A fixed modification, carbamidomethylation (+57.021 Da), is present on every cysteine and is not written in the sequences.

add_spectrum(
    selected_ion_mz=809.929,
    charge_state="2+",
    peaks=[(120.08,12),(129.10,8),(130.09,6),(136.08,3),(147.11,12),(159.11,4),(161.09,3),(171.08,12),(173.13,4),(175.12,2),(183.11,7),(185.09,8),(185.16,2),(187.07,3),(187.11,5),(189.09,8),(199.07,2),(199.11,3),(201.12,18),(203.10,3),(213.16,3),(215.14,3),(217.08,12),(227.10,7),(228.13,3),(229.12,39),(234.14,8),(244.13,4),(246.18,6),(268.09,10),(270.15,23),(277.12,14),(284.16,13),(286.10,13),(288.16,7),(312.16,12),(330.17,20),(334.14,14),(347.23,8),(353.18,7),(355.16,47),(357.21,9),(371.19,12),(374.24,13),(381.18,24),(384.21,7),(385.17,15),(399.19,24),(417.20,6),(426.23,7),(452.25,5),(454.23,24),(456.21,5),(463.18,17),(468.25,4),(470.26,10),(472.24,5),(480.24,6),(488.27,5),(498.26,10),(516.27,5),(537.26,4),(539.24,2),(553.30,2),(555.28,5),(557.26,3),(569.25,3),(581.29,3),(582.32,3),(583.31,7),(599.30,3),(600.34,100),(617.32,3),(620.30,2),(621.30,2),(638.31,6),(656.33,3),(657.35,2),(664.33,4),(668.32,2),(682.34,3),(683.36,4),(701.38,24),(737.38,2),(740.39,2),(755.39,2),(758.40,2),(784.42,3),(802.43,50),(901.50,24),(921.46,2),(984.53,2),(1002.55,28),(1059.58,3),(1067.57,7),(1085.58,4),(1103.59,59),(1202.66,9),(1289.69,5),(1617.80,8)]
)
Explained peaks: 147.11 [y1], 246.18 [y2], 374.24 [y3], 600.34 [y5], 701.38 [y6], 802.43 [y7], 901.50 [y8], 1002.55 [y9], 1103.59 [y10], 1202.66 [y11], 1289.69 [y12], 229.12 [b2], 330.17 [b3], 417.20 [b4], 516.27 [b5], 617.32 [b6], 129.10 [y1-H2O], 130.09 [y1-NH3], 357.21 [y3-NH3], 582.32 [y5-H2O], 583.31 [y5-NH3], 784.42 [y7-H2O], 984.53 [y9-H2O], 1085.58 [y10-H2O], 312.16 [b3-H2O], 399.19 [b4-H2O], 498.26 [b5-H2O], 599.30 [b6-H2O], 201.12 [a2], 488.27 [a5], 159.11 [int SV-CO], 161.09 [int TS-CO], 171.08 [int TS-H2O], 185.09 [int TT-H2O], 187.11 [int SV], 189.09 [int TS], 199.07 [int DT-H2O], 199.11 [int TP], 203.10 [int TT], 217.08 [int DT], 227.10 [int PE], 228.13 [int QV], 270.15 [int TSV-H2O], 288.16 [int TSV], 355.16 [int PEQ], 454.23 [int PEQV], 456.21 [int TPEQ]
Putative peptide: LDTSVTTVTTPEQVK
Probability: 0.99
PTMs: none; Chemical formula: C69H119N17O27; Cleavages seen: 12 of 14; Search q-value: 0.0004; Precursor neutral mass: 1617.843 Da; Stretches of unproven order: L1-D2, P11-E12

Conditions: Species listed for the study: Spodoptera frugiperda and Trichoplusia ni. Recorded for this sample: strain: Sf21; material: cells; extract: tryptic peptides, high pH reversed-phase prefractionated; method: MaxQuant Andromeda peak list, HCD FTMS. Protease used: trypsin. Note that fragments of known charge are reported as if singly charged.